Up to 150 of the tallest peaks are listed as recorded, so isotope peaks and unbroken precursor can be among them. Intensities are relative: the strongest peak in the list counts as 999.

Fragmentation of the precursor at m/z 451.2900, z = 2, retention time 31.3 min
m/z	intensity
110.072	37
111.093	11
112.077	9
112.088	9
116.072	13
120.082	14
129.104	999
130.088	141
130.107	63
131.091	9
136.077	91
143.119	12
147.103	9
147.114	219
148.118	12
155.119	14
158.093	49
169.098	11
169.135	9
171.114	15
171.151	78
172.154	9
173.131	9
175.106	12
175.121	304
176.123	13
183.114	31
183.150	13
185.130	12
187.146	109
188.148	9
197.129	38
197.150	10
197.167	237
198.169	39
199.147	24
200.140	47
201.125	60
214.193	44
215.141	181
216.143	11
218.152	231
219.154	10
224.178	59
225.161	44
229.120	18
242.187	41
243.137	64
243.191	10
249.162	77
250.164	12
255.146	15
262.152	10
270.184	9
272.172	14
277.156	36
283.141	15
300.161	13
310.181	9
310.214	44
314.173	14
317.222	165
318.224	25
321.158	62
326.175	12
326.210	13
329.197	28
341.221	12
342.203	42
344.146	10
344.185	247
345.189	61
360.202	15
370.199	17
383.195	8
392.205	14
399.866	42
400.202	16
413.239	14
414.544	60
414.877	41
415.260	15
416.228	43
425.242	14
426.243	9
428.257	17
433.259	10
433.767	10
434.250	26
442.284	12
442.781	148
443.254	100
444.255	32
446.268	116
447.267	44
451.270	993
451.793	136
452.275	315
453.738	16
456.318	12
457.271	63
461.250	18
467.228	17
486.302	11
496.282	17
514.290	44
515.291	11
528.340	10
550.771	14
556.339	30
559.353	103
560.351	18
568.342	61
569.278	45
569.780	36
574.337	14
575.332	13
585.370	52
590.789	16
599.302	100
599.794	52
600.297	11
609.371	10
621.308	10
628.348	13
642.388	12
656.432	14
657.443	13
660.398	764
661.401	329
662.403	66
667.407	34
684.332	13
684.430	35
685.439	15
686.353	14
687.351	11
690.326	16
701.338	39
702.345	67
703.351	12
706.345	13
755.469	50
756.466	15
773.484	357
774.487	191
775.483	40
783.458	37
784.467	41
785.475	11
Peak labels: y1 +K 147.11; y2 +A 218.15; y3 +V 317.22; y4 +E 446.27; y5 +L 559.35; y6 +T 660.40; y7 +I 773.48; b2 +KI 242.19; b4 +TL 456.32; b5 +E 585.37; b6 +V 684.43; b7 +A 755.47; y1-H2O 129.10; y1-NH3 130.09; y2-H2O 200.14; y2-NH3 201.13; y4-H2O 428.26; y6-H2O 642.39; b2-H2O 224.18; b2-NH3 225.16; b3-NH3 326.21; b5-NH3 568.34; b6-NH3 667.41; a2 214.19; parent-H2O(2+) 442.28; parent-NH3(2+) 442.78; int EVA 300.16; int TLE-H2O 326.18; int LEV 342.20; int TLE 344.19; int TLEV 443.25; int ITLE 457.27; y1-H2O M+1 130.11; y1-NH3 M+1 131.09; y1 M+1 148.12; y2 M+1 219.15; b2 M+1 243.19; y3 M+1 318.22; int TLE M+1 345.19; int TLEV M+1 444.26; y4 M+1 447.27; y5 M+1 560.35; y6 M+1 661.40; y6 M+2 662.40; b6 M+1 685.44; b7 M+1 756.47; y7 M+1 774.49
Candidates: {"KITLEVAK": "99%"}
Modifications: none
Chemical formula: C41H76N10O12
From protein: V-type proton ATPase catalytic subunit A (ATP6V1A, P38606)
Taxon: Homo sapiens
Measured neutral mass: 900.565 Da

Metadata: Organism of origin: Homo sapiens. Precursors were fragmented using HCD.